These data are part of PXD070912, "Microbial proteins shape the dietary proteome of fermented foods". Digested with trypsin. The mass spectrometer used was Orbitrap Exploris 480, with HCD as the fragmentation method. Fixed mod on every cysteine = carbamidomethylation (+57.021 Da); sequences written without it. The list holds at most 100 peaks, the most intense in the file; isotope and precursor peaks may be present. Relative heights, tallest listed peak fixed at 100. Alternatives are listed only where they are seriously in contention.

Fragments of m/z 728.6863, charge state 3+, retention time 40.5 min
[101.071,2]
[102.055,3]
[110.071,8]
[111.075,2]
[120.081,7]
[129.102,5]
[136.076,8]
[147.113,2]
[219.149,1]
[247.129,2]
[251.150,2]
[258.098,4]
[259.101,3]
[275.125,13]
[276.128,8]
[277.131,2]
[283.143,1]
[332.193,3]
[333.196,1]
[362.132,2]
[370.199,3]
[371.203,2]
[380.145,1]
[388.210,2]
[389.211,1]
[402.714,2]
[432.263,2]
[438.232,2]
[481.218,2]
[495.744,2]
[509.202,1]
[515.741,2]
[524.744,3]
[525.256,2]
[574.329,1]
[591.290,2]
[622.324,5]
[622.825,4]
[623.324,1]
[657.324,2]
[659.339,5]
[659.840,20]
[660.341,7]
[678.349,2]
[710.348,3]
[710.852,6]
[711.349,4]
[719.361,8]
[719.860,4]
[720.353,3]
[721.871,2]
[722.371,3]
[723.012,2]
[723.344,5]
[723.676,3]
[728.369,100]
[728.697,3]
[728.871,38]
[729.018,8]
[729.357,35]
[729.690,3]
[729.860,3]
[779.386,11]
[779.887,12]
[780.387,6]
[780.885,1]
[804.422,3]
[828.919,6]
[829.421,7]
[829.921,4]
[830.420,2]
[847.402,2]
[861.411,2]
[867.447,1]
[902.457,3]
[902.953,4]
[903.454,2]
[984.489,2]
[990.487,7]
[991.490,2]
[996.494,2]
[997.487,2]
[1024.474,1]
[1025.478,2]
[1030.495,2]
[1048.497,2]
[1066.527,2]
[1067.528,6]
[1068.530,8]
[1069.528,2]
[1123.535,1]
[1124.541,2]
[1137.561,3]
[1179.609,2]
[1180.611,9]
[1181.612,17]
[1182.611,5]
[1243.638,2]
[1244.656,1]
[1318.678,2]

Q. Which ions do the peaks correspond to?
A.
m/z 432.263: y3 +KER
m/z 574.329: y5 +AA
m/z 804.422: y7 +TE
m/z 402.714: y7^2
m/z 438.232: y8^2 +A
m/z 591.290: b5
m/z 719.361: b6 +Q
m/z 847.402: b7 +Q
m/z 1048.497: b9 +NS
m/z 524.744: b9^2
m/z 515.741: b9-H2O^2
m/z 723.012: p-NH3^3
m/z 101.071: imm Q
m/z 102.055: imm E
m/z 120.081: imm F
m/z 136.076: imm Y

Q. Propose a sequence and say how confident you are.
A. YRAEAQQNSFNATEAAKER [very strong]

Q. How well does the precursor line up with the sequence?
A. With a calculated m/z of 728.6858, the error comes to +0.7 ppm.